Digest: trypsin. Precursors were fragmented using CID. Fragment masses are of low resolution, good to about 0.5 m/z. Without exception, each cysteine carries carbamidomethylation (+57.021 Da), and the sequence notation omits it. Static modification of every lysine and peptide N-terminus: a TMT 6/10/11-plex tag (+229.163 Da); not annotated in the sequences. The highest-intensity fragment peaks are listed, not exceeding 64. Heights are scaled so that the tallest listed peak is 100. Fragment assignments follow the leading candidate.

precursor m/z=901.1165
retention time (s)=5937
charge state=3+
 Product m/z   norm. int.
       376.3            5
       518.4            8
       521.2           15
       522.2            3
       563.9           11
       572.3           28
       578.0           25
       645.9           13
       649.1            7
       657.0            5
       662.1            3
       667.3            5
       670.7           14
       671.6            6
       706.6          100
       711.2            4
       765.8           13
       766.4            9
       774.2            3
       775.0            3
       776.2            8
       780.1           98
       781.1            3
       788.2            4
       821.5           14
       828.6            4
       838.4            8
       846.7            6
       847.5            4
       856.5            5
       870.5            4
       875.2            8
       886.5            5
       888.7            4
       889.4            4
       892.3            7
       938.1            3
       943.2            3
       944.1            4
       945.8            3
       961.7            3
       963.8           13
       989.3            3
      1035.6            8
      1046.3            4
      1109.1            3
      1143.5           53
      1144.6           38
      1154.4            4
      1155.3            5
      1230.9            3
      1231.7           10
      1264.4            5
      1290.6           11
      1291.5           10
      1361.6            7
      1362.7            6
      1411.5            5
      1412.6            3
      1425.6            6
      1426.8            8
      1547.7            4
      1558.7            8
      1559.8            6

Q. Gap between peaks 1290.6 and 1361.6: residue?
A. The peaks are 71.0 apart, matching alanine (A) with residue mass 71.0.

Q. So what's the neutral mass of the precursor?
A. Mass (neutral) 2700.328 Da, computed as (m/z − 1.00728) × 3.

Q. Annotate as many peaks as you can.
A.
- y(7), 776.2
- y(9), 989.3
- y(10), 1046.3
- y(11), 1143.5
- y(11) 2+, 572.3
- y(12), 1290.6
- y(12) 2+, 645.9
- y(13), 1361.6
- y(14), 1547.7
- b(7) 2+, 521.2
- b(8), 1154.4
- b(8) 2+, 578.0
- b(9) 2+, 670.7
- b(10), 1411.5
- b(10) 2+, 706.6
- b(11), 1558.7
- b(11) 2+, 780.1
- b(15) 2+, 963.8
- y(14)-NH3 2+ or y(14)-H2O 2+, 765.8
- y(11) isotope, 1144.6
- y(12) isotope, 1291.5
- y(13) isotope, 1362.7
- b(10) isotope, 1412.6
- b(11) isotope, 1559.8

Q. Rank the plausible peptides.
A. PYHQDGNIWAFPGNVNSDSVVR
Reliability: 99%

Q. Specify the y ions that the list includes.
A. y7, y9, y10, y11, y12, y13 and y14.